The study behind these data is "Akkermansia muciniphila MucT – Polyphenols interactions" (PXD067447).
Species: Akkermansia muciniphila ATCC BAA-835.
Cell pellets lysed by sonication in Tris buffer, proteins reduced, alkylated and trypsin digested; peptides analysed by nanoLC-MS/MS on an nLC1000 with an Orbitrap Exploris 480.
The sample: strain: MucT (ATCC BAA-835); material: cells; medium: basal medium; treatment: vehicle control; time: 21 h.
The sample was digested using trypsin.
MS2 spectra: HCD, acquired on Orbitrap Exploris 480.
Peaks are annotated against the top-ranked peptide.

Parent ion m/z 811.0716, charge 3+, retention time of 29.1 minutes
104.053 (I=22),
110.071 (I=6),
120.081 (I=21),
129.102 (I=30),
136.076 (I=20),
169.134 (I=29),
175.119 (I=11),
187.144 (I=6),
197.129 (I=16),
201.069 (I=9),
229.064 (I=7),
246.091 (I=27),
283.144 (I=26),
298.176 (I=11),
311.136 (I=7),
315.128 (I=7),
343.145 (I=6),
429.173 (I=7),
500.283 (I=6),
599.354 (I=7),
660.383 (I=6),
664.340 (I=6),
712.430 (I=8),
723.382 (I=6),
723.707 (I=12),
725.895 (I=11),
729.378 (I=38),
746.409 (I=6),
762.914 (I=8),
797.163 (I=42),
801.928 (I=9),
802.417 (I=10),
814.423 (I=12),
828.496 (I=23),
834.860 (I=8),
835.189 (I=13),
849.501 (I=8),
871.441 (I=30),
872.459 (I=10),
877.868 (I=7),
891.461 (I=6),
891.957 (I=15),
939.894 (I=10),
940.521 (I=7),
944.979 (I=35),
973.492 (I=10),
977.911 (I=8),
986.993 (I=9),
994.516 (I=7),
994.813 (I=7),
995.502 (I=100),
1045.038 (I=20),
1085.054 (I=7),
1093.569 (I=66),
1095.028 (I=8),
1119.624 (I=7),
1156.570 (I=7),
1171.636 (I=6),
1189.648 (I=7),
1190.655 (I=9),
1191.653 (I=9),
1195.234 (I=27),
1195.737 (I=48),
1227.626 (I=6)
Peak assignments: 175.119 (y1 +R); 746.409 (y7); 762.914 (y14²⁺); 814.423 (y15²⁺ +C); 871.441 (y16²⁺ +N); 944.979 (y17²⁺ +F); 995.502 (y18²⁺ +T); 1045.038 (y19²⁺ +V); 1093.569 (y20²⁺ +P); 729.378 (y20³⁺); 246.091 (b2 +MN); 343.145 (b3 +P); 986.993 (y18-NH3²⁺); 1085.054 (y20-NH3²⁺); 229.064 (b2-NH3); 169.134 (int. PV-CO); 197.129 (int. PV); 298.176 (int. PVT); 104.053 (imm M); 110.071 (imm H); 120.081 (imm F)
Proposed sequence: MNPVTFNCTVLRDGHQSLAATR, 0.90
Calculated monoisotopic mass: 2430.1896 Da
Intensity explained: 49%
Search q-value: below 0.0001
From protein: Methylmalonyl-CoA carboxytransferase (Amuc_2034, B2UP73)